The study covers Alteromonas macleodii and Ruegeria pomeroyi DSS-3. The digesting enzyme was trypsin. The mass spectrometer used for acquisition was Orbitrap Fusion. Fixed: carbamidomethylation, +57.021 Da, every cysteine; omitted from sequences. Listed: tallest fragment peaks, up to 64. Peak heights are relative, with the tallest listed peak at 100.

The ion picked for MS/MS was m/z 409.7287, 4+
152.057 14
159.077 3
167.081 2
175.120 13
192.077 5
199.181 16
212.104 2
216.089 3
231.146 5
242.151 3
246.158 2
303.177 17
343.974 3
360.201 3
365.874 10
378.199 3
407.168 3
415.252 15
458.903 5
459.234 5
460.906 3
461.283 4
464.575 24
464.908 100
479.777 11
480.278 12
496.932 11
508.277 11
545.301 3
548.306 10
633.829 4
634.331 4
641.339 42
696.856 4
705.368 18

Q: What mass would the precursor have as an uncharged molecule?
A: 1634.886 Da, calculated as (m/z − 1.00728) × 4.

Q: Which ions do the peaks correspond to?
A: y10^2 (641.339); y11^2 (705.368); y2 (303.177); a2 (199.181); y6^2 (415.252); y1 (175.120); y7^2 13C (480.278); y7^2 (479.777); y12^3 (508.277); y8^2 (548.306); y8^3 (365.874); y11-17^2 (696.856); int(IQ) (242.151); y4 (545.301)

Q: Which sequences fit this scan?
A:
1) IIQGEHEKRIEQR - 99%

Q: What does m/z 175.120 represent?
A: At m/z 175.120: y1, corresponding to the last residue (R), charge 1+.

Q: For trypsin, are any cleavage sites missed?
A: 2, located after K8 and R9.